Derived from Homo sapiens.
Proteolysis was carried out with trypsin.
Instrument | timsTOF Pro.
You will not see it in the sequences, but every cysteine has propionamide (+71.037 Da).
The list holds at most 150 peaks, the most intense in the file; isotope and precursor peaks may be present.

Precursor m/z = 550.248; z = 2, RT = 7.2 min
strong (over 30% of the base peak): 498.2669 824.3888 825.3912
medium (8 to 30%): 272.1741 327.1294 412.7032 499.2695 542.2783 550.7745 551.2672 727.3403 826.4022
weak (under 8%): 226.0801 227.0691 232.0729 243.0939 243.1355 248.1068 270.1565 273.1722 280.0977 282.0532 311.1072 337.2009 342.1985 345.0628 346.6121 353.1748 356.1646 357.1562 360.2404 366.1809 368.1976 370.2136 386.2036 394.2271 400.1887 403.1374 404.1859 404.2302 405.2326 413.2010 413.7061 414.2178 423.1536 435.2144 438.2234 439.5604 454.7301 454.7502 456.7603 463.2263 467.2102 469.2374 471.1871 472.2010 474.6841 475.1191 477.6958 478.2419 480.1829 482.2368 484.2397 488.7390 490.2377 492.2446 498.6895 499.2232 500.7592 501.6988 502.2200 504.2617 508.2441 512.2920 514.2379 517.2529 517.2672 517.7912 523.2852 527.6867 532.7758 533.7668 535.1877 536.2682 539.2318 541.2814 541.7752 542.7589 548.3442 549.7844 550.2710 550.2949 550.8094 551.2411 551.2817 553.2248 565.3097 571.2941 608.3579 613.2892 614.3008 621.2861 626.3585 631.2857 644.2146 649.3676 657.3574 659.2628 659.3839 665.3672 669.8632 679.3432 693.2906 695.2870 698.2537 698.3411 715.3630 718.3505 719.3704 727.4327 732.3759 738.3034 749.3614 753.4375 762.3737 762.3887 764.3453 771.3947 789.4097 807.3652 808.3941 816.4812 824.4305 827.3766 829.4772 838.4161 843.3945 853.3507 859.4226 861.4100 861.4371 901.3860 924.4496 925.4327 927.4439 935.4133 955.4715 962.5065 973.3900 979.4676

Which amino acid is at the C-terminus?
Arginine [R].

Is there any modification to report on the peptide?
The answer is no.

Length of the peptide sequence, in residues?
A total of 9 residues.

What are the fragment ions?
248.1068 a2+, 272.1741 y2+, 327.1294 PND internal, 404.1859 y7-NH3++, 412.7032 y7++, 413.2010 y7++ M+1, 413.7061 y7++ M+2, 463.2263 y8++, 498.2669 y4+, 499.2695 y4+ M+1, 553.2248 PNDPE internal, 613.2892 y5+, 727.3403 y6+, 807.3652 y7-NH3+, 824.3888 y7+, 825.3912 y7+ M+1, 925.4327 y8+

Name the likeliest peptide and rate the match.
CTPNDPEPR
How sure: near certain, 99%

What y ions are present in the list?
y2, y4, y5, y6, y7 and y8.